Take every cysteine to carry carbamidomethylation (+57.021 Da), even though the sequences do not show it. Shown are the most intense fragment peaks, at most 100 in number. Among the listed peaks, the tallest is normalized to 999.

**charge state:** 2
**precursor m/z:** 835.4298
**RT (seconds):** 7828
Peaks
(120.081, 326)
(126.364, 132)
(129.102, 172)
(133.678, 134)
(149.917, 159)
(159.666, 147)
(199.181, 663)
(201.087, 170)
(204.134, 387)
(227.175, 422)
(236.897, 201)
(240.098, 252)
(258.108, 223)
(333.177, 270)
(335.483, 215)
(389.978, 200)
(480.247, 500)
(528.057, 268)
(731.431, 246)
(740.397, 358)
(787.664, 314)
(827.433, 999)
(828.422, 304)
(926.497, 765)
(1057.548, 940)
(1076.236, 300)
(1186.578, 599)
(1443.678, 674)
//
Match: LLEQEMVSFLFEGK (confidence 99%)
Molecular formula: C77H120N16O23S
Matched intensity: 73%
Neutral mass: 1668.845 Da
Peaks accounted for: 827.433 (y(7)+) | 1057.548 (y(9)+) | 926.497 (y(8)+) | 1443.678 (y(12)+) | 199.181 (a(2)+) | 1186.578 (y(10)+) | 480.247 (y(4)+) | 227.175 (b(2)+) | 204.134 (y(2)+) | 740.397 (y(6)+) | 120.081 (imm. F) | 333.177 (y(3)+) | 240.098 (internal-EQ-H2O) | 258.108 (internal-EQ) | 129.102 (y(1)-H2O+)

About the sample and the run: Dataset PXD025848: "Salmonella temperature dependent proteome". Sample source (organism): Salmonella enterica subsp. enterica serovar Typhimurium str. 14028S. Experimental condition: strain: 14028s (NCTC 12023); genotype: wild type; material: whole cell lysate; treatment: growth temperature 20 °C; medium: LB medium. The peptides result from digestion with trypsin. Measurements were performed with Q Exactive as the instrument.